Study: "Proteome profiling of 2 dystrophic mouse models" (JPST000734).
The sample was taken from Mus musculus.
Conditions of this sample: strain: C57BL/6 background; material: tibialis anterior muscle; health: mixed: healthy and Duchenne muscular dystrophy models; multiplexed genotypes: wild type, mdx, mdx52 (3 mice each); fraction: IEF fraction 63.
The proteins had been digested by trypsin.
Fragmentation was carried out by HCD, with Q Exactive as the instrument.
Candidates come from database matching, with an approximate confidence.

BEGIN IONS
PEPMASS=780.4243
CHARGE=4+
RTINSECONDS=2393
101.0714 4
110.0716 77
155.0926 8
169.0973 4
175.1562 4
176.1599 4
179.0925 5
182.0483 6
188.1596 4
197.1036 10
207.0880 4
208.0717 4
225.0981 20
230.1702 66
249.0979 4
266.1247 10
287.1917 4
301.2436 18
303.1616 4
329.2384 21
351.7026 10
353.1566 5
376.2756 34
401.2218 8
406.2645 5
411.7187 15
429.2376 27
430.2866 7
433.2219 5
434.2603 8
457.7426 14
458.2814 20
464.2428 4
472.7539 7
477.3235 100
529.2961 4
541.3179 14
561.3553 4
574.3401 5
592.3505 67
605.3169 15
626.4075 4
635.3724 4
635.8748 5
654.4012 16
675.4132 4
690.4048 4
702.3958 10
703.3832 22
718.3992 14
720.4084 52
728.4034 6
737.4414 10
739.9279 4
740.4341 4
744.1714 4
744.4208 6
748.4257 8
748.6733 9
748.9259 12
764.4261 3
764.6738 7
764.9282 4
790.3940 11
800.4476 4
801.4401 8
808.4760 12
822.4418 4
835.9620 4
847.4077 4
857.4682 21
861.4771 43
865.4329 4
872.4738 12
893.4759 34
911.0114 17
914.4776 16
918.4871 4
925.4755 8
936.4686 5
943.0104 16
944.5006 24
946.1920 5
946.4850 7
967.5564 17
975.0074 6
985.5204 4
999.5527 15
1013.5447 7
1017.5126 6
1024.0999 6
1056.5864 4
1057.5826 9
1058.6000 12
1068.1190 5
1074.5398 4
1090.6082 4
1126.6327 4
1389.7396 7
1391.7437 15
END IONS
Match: (tmt)-VEM(ox)LM(ox)APSK(tmt)EQDVLLSHQDTK(tmt), secure
Monoisotopic mass: 3117.6659 Da | Matched intensity: 65% | Order not shown by the fragments: P7-D12
What each peak is:
376.28	y1
477.32	y2
592.35	y3
720.41	y4
857.47	y5
429.24	y5++
944.50	y6
472.75	y6++
1057.58	y7
529.30	y7++
635.37	y9++
728.40	y15+++
329.24	b1
458.28	b2
605.32	b3
718.40	b4
865.43	b5
936.47	b6
925.48	b12++
975.01	b13++
574.34	y3-H2O
702.40	y4-H2O
703.38	y4-NH3
351.70	y4-H2O++
464.24	y6-NH3++
541.32	b3-CH4SO
654.40	b4-CH4SO
801.44	b5-CH4SO
872.47	b6-CH4SO
301.24	a1
430.29	a2
690.40	a4
764.43	prec-CH4SO++++
169.10	internal AP
197.10	internal SH-CO
207.09	internal SH-H2O
225.10	internal SH
266.12	internal HQ
353.16	internal SHQ
914.48	internal PSK(tmt)EQD
101.07	Q immonium
110.07	H immonium
230.17	cleaved tag
635.87	y9++ isotope
764.67	prec-CH4SO++++ isotope
764.93	prec-CH4SO++++ 2nd isotope